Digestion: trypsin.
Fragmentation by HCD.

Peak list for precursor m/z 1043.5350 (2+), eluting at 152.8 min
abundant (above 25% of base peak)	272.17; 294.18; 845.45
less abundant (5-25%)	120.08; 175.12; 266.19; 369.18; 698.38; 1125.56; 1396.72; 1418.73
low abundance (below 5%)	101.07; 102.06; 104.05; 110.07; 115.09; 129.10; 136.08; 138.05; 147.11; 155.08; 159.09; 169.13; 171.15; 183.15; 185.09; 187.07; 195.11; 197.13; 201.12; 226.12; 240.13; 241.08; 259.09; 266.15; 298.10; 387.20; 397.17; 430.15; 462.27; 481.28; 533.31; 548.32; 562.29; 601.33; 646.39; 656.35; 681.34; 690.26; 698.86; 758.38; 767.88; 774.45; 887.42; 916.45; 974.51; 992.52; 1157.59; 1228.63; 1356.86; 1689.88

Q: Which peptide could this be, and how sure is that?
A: [Gln->pyro-Glu]-QDAVPPVPAALQSMPTLDPR
Conf.: 0.99
Other contenders: nothing close

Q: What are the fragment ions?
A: 101.07 = Imm-Q | 104.05 = Imm-M | 169.13 = int(VP-CO) | 175.12 = y1 | 187.07 = int(DA) | 195.11 = int(PP) | 197.13 = int(VP) | 240.13 = int(PAA) | 272.17 = y2 | 294.18 = int(VPP) | 298.10 = b3 | 369.18 = a4 | 387.20 = y3 | 397.17 = b4 | 462.27 = int(PPVPA) | 481.28 = int(PAALQ) | 533.31 = int(PPVPAA) | 601.33 = y5 | 698.38 = y6 | 698.86 = y13 2+ | 845.45 = y16 2+ | 916.45 = y8 | 1157.59 = y10 | 1228.63 = y11 | 1396.72 = y13 | 1689.88 = y16

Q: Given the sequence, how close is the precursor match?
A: Theoretical m/z 1043.5355; mass error -0.5 ppm.